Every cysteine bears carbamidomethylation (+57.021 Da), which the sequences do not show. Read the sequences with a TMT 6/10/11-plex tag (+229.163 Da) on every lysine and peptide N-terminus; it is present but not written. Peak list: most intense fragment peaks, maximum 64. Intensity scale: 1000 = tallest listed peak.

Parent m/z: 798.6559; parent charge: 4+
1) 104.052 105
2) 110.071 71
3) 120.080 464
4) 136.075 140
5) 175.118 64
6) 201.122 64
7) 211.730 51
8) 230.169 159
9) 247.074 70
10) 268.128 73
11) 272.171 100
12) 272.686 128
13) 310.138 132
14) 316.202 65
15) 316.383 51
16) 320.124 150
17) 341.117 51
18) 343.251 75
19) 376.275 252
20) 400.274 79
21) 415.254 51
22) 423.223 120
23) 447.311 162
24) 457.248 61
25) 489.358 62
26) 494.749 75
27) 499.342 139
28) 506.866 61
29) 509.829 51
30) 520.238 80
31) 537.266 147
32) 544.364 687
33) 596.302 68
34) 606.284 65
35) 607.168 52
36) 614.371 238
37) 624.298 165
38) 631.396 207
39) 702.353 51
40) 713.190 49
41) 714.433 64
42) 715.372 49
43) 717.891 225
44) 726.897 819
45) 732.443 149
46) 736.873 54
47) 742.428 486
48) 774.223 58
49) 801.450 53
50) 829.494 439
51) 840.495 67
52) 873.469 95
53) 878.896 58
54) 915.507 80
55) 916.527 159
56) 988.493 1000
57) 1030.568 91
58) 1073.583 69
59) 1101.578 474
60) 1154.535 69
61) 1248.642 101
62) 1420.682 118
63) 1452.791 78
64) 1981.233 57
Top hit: LGVDQMDLFGDMSTPPDLNSPTSPAK
Chance of being right: 99%
Modified residues: only the fixed ones
Calculated monoisotopic mass: 3190.5932 Da
Error: +0.4 ppm
Explained intensity: 81%
Cleavages seen: 19 of 25
Protein: PID domain-containing protein (DAB2, A0ABI8A4V7)
Precursor neutral mass: 3190.594 Da
Stretches of unproven order: G10-D11, M12-T14, P15-L18
Peak assignments: 376.275 = y1, 447.311 = y2, 544.364 = y3, 272.686 = y3 2+, 631.396 = y4, 316.202 = y4 2+, 732.443 = y5, 829.494 = y6, 415.254 = y6 2+, 916.527 = y7, 1030.568 = y8, 1452.791 = y12, 726.897 = y12 2+, 343.251 = b1, 400.274 = b2, 499.342 = b3, 614.371 = b4, 742.428 = b5, 873.469 = b6, 988.493 = b7, 1101.578 = b8, 1248.642 = b9, 1420.682 = b11, 714.433 = y5-H2O, 717.891 = y12-H2O 2+, 1073.583 = a8, 247.074 = internal-MD, 310.138 = internal-PPD, 320.124 = internal-FGD, 423.223 = internal-PPDL, 537.266 = internal-PPDLN, 624.298 = internal-PPDLNS, 104.052 = imm M, 120.080 = imm F, 230.169 = intact tag

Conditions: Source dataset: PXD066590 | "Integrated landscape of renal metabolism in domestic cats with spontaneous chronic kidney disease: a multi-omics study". The biological source of the sample is Felis catus. Recorded for this sample: material: kidney cortex. The peptides result from digestion with trypsin. Acquisition instrument: Orbitrap Fusion Lumos.